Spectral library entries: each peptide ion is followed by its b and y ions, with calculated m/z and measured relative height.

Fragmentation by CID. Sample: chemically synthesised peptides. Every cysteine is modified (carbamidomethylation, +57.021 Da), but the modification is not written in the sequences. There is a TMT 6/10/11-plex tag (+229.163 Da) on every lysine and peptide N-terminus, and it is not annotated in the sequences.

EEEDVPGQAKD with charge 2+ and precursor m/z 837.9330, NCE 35
x:359.21 | ab:4 | ion:b1;
x:488.26 | ab:6 | ion:b2;
x:491.30 | ab:4 | ion:y2;
x:562.34 | ab:6 | ion:y3;
x:617.30 | ab:7 | ion:b3;
x:690.40 | ab:2 | ion:y4;
x:732.32 | ab:100 | ion:b4;
x:747.42 | ab:8 | ion:y5;
x:771.41 | ab:29 | ion:b10^2+;
x:831.39 | ab:4 | ion:b5;
x:844.47 | ab:23 | ion:y6;
x:928.45 | ab:1 | ion:b6;
x:943.54 | ab:34 | ion:y7;
x:985.47 | ab:2 | ion:b7;
x:1058.57 | ab:5 | ion:y8;
x:1113.53 | ab:3 | ion:b8;
x:1184.56 | ab:2 | ion:b9;
x:1187.61 | ab:4 | ion:y9;
x:1316.65 | ab:2 | ion:y10

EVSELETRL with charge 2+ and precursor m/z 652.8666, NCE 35
x:359.21 | ab:18 | ion:b1;
x:389.25 | ab:73 | ion:y3;
x:458.28 | ab:12 | ion:b2;
x:518.29 | ab:6 | ion:y4;
x:545.31 | ab:9 | ion:b3;
x:587.32 | ab:45 | ion:b8^2+;
x:631.38 | ab:33 | ion:y5;
x:674.36 | ab:36 | ion:b4;
x:760.42 | ab:3 | ion:y6;
x:787.44 | ab:27 | ion:b5;
x:847.45 | ab:12 | ion:y7;
x:916.48 | ab:100 | ion:b6;
x:946.52 | ab:15 | ion:y8;
x:1017.53 | ab:6 | ion:b7

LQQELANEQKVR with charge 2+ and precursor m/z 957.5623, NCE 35
x:343.25 | ab:25 | ion:b1;
x:471.31 | ab:30 | ion:b2;
x:593.86 | ab:12 | ion:y8^2+;
x:599.37 | ab:34 | ion:b3;
x:631.45 | ab:11 | ion:y3;
x:658.38 | ab:4 | ion:y9^2+;
x:722.41 | ab:5 | ion:y10^2+;
x:728.41 | ab:100 | ion:b4;
x:759.50 | ab:88 | ion:y4;
x:786.44 | ab:23 | ion:y11^2+;
x:820.97 | ab:34 | ion:b10^2+;
x:841.50 | ab:55 | ion:b5;
x:870.51 | ab:79 | ion:b11^2+;
x:888.55 | ab:30 | ion:y5;
x:912.54 | ab:54 | ion:b6;
x:1002.59 | ab:45 | ion:y6;
x:1026.58 | ab:25 | ion:b7;
x:1073.63 | ab:64 | ion:y7;
x:1155.62 | ab:70 | ion:b8;
x:1186.71 | ab:84 | ion:y8;
x:1283.68 | ab:14 | ion:b9;
x:1315.75 | ab:34 | ion:y9;
x:1443.81 | ab:38 | ion:y10;
x:1571.87 | ab:55 | ion:y11;
x:1640.94 | ab:20 | ion:b10;
x:1740.01 | ab:64 | ion:b11

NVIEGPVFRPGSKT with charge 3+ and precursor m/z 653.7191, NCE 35
x:344.21 | ab:10 | ion:b1;
x:359.72 | ab:3 | ion:y5^2+;
x:437.77 | ab:2 | ion:y6^2+;
x:443.28 | ab:13 | ion:b2;
x:477.32 | ab:1 | ion:y2;
x:511.30 | ab:1 | ion:y7^2+;
x:556.37 | ab:11 | ion:b3;
x:564.36 | ab:2 | ion:y3;
x:609.36 | ab:4 | ion:y9^2+;
x:621.38 | ab:18 | ion:y4;
x:637.87 | ab:100 | ion:y10^2+;
x:685.41 | ab:38 | ion:b4;
x:702.40 | ab:12 | ion:y11^2+;
x:718.43 | ab:37 | ion:y5;
x:741.92 | ab:1 | ion:b12^2+;
x:742.43 | ab:11 | ion:b5;
x:758.94 | ab:27 | ion:y12^2+;
x:808.47 | ab:18 | ion:y13^2+;
x:938.55 | ab:8 | ion:b7;
x:1085.62 | ab:2 | ion:b8;
x:1120.67 | ab:1 | ion:y8;
x:1274.74 | ab:1 | ion:y10

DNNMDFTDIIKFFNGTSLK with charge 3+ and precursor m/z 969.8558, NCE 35
x:345.20 | ab:7 | ion:b1;
x:376.28 | ab:26 | ion:y1;
x:459.24 | ab:5 | ion:b2;
x:489.36 | ab:10 | ion:y2;
x:571.82 | ab:2 | ion:y8^2+;
x:573.28 | ab:8 | ion:b3;
x:576.39 | ab:14 | ion:y3;
x:677.44 | ab:9 | ion:y4;
x:704.32 | ab:9 | ion:b4;
x:734.46 | ab:21 | ion:y5;
x:750.45 | ab:27 | ion:y9^2+;
x:806.99 | ab:14 | ion:y10^2+;
x:819.35 | ab:72 | ion:b5;
x:848.50 | ab:27 | ion:y6;
x:863.54 | ab:100 | ion:y11^2+;
x:883.46 | ab:54 | ion:b11^2+;
x:921.05 | ab:14 | ion:y12^2+;
x:957.00 | ab:12 | ion:b12^2+;
x:995.57 | ab:26 | ion:y7;
x:1030.53 | ab:24 | ion:b13^2+;
x:1045.11 | ab:70 | ion:y14^2+;
x:1067.47 | ab:5 | ion:b7;
x:1087.55 | ab:31 | ion:b14^2+;
x:1102.62 | ab:15 | ion:y15^2+;
x:1116.06 | ab:5 | ion:b15^2+;
x:1142.64 | ab:32 | ion:y8;
x:1166.59 | ab:13 | ion:b16^2+;
x:1168.14 | ab:8 | ion:y16^2+;
x:1182.49 | ab:56 | ion:b8;
x:1210.10 | ab:5 | ion:b17^2+;
x:1266.65 | ab:12 | ion:b18^2+;
x:1282.19 | ab:16 | ion:y18^2+;
x:1295.58 | ab:9 | ion:b9;
x:1408.66 | ab:10 | ion:b10;
x:1499.90 | ab:6 | ion:y9;
x:1612.98 | ab:3 | ion:y10;
x:1726.07 | ab:1 | ion:y11;
x:1765.92 | ab:2 | ion:b11

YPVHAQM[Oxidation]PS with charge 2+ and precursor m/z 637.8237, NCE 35
x:203.10 | ab:1 | ion:y2;
x:350.14 | ab:4 | ion:y3;
x:363.71 | ab:2 | ion:b4^2+;
x:393.23 | ab:4 | ion:b1;
x:399.23 | ab:2 | ion:b5^2+;
x:463.26 | ab:18 | ion:b6^2+;
x:478.20 | ab:2 | ion:y4;
x:490.29 | ab:2 | ion:b2;
x:536.78 | ab:100 | ion:b7^2+;
x:549.23 | ab:3 | ion:y5;
x:585.30 | ab:3 | ion:b8^2+;
x:589.35 | ab:7 | ion:b3;
x:686.29 | ab:3 | ion:y6;
x:726.41 | ab:7 | ion:b4;
x:797.45 | ab:5 | ion:b5;
x:882.41 | ab:2 | ion:y8;
x:925.51 | ab:6 | ion:b6;
x:1072.54 | ab:4 | ion:b7